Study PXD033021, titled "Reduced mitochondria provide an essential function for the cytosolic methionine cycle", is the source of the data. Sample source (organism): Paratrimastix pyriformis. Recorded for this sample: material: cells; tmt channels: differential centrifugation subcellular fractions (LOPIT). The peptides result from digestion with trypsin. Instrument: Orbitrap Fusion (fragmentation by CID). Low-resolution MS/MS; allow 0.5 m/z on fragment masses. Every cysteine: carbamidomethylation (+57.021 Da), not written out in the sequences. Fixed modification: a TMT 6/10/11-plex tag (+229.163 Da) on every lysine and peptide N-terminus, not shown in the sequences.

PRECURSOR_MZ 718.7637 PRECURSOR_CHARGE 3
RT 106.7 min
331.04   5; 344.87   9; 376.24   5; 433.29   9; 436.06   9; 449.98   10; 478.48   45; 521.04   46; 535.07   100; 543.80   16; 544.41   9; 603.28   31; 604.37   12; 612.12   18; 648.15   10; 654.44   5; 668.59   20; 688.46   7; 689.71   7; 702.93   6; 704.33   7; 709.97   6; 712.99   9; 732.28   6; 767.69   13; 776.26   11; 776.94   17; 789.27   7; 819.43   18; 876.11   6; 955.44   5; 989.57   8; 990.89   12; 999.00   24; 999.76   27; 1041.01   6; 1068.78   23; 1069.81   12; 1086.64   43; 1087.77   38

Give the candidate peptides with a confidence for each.
- TKPIGLPGLSEPTVMR (prob. 99%)

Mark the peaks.
331.04 → b1
344.87 → b2^2
449.98 → b4^2
478.48 → b5^2
535.07 → b6^2
543.80 → y10^2
603.28 → y5
604.37 → y5 iso1
612.12 → b8^2
668.59 → b9^2
688.46 → b2
702.93 → b10-18^2
712.99 → prec-18^3
732.28 → y6
767.69 → b11-18^2 or b3-18
776.94 → b11^2
819.43 → y7
955.44 → b5
989.57 → y9
990.89 → b15^2
1068.78 → b6
1069.81 → b6 iso1
1086.64 → y10
1087.77 → y10 iso1